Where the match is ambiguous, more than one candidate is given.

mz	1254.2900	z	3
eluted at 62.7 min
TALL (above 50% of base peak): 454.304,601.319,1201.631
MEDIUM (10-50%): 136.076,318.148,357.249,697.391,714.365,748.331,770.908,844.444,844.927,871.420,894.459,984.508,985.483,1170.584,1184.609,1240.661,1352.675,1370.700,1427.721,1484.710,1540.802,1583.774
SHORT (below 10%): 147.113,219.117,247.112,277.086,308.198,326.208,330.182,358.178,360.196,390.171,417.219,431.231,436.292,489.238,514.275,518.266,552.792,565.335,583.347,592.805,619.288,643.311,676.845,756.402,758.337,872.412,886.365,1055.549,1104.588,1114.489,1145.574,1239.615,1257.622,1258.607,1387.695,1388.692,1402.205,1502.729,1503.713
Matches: {"LPYGPEVDIWSLGIMVIEM(ox)VDGEPPYFNEPPLK": "85%", "LPYGPEVDIWSLGIM(ox)VIEMVDGEPPYFNEPPLK": "10%"}
Elemental formula: C176H262N36O51S2
Intensity explained: 72%
Bond coverage: 18 of 32
Observed mass: 3759.848 Da
Residues whose order the peaks leave open: L1-G4, P5-V7, M15-V20, G22-E23, P25-F27, P31-L32
Fragment assignments for the leading candidate: 454.30 [y4], 1201.63 [y10], 601.32 [y10++], 748.33 [int. PPYFNE], 984.51 [b9], 1184.61 [y10-NH3], 1484.71 [y13-H2O], 1370.70 [b12], 1170.58 [b10], 318.15 [int. PYG], 1427.72 [b13], 697.39 [y6], 1540.80 [b14], 871.42 [b8], 136.08 [immonium Y], 1583.77 [y14-H2O], 357.25 [y3], 1257.62 [b11], 277.09 [int. EM(ox)], 1239.62 [b11-H2O], 1502.73 [y13], 489.24 [int. VIEM(ox)], 358.18 [int. PPY], 756.40 [b7], 643.31 [int. PYGPEV], 592.81 [y10-NH3++], 431.23 [b4], 219.12 [int. M(ox)V-CO], 436.29 [y4-H2O], 583.35 [y5], 247.11 [int. M(ox)V], 147.11 [y1], 619.29 [int. PPYFN], 552.79 [y9++], 1388.69 [y12 M+1], 565.34 [y5-H2O], 1387.70 [y12], 308.20 [int. PPL], 390.17 [int. IEM(ox)]

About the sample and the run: The material is from Homo sapiens. The peptides result from digestion with trypsin. These are HCD spectra.